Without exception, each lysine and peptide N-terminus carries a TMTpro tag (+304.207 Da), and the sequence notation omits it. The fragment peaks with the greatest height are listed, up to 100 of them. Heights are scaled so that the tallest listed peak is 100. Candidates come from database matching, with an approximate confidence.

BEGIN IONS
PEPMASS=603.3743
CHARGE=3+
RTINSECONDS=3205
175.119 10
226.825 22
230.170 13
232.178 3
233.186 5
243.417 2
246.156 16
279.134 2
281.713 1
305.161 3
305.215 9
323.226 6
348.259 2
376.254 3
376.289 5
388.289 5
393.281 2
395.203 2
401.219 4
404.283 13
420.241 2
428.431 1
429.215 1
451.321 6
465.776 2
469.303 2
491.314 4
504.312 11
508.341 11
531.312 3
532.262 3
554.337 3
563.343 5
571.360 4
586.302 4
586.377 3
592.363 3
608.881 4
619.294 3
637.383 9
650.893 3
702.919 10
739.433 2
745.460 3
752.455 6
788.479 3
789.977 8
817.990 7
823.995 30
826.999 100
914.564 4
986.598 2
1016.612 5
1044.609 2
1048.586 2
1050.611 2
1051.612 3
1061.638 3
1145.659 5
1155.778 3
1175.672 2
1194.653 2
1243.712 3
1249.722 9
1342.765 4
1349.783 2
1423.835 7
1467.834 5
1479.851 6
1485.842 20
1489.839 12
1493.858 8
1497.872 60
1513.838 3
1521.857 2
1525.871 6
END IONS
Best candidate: VSTFKEGK, highly likely, 90%
Modified residues: only the fixed ones
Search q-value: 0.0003
Measured neutral mass: 1807.101 Da
Peak identities:
451.321	y1
508.341	y2
637.383	y3
608.881	y5^2+
702.919	y7^2+
404.283	b1
491.314	b2
592.363	b3
739.433	b4
586.377	b5^2+
650.893	b6^2+
376.289	a1
305.215	intact tag

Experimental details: Digestion protease: trypsin. Instrument: Orbitrap Fusion Lumos.